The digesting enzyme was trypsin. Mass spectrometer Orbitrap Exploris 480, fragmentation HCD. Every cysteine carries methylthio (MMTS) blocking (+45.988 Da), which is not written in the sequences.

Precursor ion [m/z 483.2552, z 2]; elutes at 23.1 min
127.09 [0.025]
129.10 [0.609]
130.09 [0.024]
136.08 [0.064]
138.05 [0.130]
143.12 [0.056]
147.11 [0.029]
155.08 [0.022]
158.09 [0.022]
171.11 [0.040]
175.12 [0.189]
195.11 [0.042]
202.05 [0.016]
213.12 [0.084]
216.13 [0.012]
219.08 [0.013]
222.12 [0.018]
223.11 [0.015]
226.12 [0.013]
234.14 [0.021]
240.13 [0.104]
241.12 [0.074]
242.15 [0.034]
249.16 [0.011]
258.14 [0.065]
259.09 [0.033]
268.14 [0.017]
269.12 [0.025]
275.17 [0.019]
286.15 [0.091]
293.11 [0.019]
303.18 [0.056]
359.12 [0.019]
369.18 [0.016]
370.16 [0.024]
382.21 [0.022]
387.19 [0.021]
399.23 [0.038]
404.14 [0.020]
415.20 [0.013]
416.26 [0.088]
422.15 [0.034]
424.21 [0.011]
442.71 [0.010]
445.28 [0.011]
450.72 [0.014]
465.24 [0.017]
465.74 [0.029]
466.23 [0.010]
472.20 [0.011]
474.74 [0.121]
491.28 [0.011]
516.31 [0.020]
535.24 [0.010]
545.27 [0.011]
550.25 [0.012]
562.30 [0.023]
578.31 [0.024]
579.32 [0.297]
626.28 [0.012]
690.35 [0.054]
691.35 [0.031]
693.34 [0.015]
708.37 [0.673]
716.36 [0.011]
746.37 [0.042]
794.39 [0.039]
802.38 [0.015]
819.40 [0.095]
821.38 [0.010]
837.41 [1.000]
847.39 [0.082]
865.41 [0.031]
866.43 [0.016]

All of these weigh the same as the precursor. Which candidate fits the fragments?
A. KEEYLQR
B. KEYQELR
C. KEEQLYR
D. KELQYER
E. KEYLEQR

KEEYLQR, option A. Looking at matched b and y ions, we get 9 for A, 4 for B, 6 for C, 4 for D and 5 for E.

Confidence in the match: 0.99
Explained peaks: 175.12 -> y1+; 303.18 -> y2+; 416.26 -> y3+; 579.32 -> y4+; 708.37 -> y5+; 837.41 -> y6+; 258.14 -> b2+; 387.19 -> b3+; 550.25 -> b4+; 158.09 -> y1-NH3+; 286.15 -> y2-NH3+; 399.23 -> y3-NH3+; 562.30 -> y4-NH3+; 690.35 -> y5-H2O+; 819.40 -> y6-H2O+; 240.13 -> b2-H2O+; 241.12 -> b2-NH3+; 369.18 -> b3-H2O+; 370.16 -> b3-NH3+; 474.74 -> p-NH3++; 242.15 -> int LQ; 259.09 -> int EE; 293.11 -> int EY; 404.14 -> int EEY-H2O; 422.15 -> int EEY; 535.24 -> int EEYL; 136.08 -> imm(Y)